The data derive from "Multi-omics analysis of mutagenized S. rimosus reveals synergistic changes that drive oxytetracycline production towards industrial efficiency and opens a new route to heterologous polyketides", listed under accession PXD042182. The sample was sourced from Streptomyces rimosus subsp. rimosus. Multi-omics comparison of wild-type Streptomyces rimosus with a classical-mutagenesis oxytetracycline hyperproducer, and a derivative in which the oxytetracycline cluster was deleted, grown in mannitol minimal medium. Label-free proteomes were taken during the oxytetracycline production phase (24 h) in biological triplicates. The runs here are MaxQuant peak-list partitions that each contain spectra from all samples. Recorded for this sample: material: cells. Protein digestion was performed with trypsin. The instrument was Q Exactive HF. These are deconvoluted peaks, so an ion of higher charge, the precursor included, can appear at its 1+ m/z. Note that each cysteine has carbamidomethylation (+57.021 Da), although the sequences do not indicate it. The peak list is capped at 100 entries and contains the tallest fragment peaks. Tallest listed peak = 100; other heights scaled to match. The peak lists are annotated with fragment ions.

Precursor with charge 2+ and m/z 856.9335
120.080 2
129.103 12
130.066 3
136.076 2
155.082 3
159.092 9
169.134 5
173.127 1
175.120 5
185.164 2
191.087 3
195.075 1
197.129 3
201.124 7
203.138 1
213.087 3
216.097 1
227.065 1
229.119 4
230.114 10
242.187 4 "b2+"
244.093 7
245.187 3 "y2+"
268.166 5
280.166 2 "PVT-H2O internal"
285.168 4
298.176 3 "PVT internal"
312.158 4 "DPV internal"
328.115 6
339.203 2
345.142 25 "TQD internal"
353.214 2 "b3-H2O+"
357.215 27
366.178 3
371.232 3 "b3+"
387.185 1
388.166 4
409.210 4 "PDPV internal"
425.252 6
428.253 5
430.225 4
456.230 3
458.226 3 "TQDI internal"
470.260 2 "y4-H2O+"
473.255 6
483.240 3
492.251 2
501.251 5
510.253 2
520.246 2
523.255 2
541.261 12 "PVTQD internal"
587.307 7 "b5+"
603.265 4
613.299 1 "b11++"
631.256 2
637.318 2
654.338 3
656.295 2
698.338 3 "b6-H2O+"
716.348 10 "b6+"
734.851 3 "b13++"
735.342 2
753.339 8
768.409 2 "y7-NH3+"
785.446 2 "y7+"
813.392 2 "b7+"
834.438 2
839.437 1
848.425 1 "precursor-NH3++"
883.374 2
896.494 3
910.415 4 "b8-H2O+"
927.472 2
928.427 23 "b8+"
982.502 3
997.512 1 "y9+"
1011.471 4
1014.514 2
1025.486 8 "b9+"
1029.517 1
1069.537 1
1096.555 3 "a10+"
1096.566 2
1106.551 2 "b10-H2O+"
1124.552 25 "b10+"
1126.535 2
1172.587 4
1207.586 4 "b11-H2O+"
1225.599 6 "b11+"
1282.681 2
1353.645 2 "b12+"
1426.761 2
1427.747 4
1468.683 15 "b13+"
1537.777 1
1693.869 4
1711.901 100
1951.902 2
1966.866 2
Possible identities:
- IKETDEPDPVTQDIL, 99%
Elemental formula: C74H121N17O29
Precursor mass error: +0.5 ppm
Explained intensity: 36%
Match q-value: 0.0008
Species: Streptomyces rimosus
Cleavage: one end was not made by the enzyme
Residues the ladder does not order: I1-K2, T4-D5